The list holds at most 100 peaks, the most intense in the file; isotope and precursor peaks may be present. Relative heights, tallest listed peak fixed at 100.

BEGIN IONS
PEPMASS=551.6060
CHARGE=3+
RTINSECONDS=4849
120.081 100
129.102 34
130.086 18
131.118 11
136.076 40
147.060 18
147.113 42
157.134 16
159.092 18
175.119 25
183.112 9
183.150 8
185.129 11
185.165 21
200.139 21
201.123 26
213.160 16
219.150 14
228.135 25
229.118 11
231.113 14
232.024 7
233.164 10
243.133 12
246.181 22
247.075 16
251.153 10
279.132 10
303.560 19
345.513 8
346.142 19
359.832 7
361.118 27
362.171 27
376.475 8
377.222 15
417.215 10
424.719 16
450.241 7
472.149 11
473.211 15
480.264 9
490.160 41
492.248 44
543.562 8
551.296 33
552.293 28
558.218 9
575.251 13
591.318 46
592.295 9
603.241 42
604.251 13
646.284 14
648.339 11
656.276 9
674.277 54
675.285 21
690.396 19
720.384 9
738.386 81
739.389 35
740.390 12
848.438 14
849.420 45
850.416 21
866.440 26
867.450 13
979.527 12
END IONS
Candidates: {"C(+71.04)GEEIALQFVDMVK": "99%"}
Monoisotopic mass: 1651.7950 Da
Precursor error: +0.7 ppm
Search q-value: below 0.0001
Source protein: D-3-phosphoglycerate dehydrogenase (PHGDH, Q5EAD2)
Residues: 295-308
Taxon: Bos taurus
Observed mass: 1651.796 Da
Annotated peaks: 120.08 imm. F, 129.10 y(1)-H2O, 130.09 y(1)-NH3, 147.06 a(1), 147.11 y(1), 157.13 internal IA-CO, 185.13 internal IA, 243.13 internal EI, 246.18 y(2), 247.08 internal DM, 346.14 internal VDM, 361.12 b(3), 362.17 internal FVD, 377.22 y(3), 424.72 y(7)-H2O²⁺, 472.15 b(4)-H2O, 490.16 b(4), 492.25 y(4), 575.25 a(5), 591.32 y(5), 603.24 b(5), 646.28 a(6), 656.28 b(6)-H2O, 674.28 b(6), 675.29 b(6)+i, 720.38 y(6)-H2O, 738.39 y(6), 739.39 y(6)+i, 740.39 y(6)+2i, 848.44 y(7)-H2O, 849.42 y(7)-NH3, 850.42 y(7)-NH3+i, 866.44 y(7), 867.45 y(7)+i, 979.53 y(8)

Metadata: Derived from Bos taurus. Recorded for this sample: strain: German Holstein; material: kidney cortex and medulla; medium: total mixed ration, 15% crude protein. Enzyme used for proteolysis: trypsin. Tandem mass spectra were obtained on Q Exactive HF.